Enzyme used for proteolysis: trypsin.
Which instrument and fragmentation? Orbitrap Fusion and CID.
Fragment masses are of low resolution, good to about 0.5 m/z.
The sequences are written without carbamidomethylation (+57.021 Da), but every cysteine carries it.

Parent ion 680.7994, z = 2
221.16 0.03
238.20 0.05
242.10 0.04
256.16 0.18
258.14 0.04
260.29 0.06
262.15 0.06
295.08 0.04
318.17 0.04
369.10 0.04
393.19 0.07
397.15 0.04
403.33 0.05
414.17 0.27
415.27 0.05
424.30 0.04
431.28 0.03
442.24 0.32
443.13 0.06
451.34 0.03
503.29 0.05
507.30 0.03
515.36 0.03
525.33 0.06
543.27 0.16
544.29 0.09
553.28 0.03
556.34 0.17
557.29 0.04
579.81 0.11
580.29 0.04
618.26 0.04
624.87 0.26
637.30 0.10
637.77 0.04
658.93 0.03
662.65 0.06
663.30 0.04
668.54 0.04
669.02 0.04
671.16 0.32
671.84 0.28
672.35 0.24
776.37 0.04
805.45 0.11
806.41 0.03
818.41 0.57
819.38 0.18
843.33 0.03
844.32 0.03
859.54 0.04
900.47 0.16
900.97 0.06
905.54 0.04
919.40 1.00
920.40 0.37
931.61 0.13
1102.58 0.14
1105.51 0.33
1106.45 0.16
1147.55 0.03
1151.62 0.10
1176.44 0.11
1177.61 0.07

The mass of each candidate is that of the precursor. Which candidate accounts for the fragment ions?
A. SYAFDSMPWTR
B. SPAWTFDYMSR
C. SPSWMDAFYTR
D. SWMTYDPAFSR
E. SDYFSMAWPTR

Answer: B, SPAWTFDYMSR.

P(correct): 99%
Peak identities:
ion	m/z
b3-H2O	238.20
b3	256.16
y2	262.15
y3	393.19
a4	414.17
b4-H2O	424.30
b4	442.24
b4+i	443.13
b5-H2O	525.33
b5	543.27
y8(2+)	553.28
y4	556.34
y4+i	557.29
y9-H2O(2+)	579.81
y10(2+)	637.30
parent-H2O(2+)	671.84
b7	805.45
b7+i	806.41
y6	818.41
y6+i	819.38
y7	919.40
y7+i	920.40
y8	1105.51
y8+i	1106.45
y9	1176.44
y9+i	1177.61